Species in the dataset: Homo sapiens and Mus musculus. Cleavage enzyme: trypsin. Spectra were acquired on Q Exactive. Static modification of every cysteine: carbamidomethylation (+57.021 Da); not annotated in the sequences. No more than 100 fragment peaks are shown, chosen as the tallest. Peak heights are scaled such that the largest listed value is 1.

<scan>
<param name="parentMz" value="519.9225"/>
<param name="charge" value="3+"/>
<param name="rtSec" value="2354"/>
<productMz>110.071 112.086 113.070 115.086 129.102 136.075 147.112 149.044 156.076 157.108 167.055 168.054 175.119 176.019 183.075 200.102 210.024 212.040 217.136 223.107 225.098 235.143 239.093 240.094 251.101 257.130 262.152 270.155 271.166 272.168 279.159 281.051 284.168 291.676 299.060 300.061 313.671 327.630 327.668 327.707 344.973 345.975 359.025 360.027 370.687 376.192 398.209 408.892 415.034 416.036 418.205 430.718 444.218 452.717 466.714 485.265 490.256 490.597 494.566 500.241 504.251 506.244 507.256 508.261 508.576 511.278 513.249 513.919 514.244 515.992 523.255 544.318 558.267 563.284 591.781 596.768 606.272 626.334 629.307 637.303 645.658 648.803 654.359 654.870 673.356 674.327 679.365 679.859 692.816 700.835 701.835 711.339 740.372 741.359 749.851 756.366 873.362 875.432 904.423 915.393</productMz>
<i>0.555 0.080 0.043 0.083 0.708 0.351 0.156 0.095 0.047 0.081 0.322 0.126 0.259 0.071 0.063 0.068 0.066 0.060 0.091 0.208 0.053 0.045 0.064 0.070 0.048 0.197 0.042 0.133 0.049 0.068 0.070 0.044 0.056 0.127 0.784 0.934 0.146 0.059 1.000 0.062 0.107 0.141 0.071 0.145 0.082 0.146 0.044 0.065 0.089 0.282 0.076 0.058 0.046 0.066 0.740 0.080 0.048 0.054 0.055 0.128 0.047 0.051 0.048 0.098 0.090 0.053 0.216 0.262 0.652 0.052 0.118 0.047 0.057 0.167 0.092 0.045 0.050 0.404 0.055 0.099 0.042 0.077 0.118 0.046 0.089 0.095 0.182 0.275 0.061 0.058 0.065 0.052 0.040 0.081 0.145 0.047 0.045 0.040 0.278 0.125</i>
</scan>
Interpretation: RRPEDYDIHNSR (99%)
Molecular formula: C64H100N24O22
Precursor error: +0.8 ppm
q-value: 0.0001
Stretches of unproven order: P3-E4
Annotated peaks:
mz,ion
110.07,imm(H)
112.09,imm(R-NH3)
136.08,imm(Y)
157.11,b2^2+
175.12,y1
257.13,y4^2+
262.15,y2
270.16,b4^2+
313.67,y5^2+
327.67,b5^2+
376.19,y3
452.72,y7^2+
466.71,b7^2+
513.25,y4
513.92,p-H2O^3+
514.24,p-NH3^3+
523.26,b8^2+
591.78,b9^2+
626.33,y5
637.30,b5-NH3
648.80,b10^2+
692.82,y11-NH3^2+
741.36,y6
904.42,y7
915.39,b7-NH3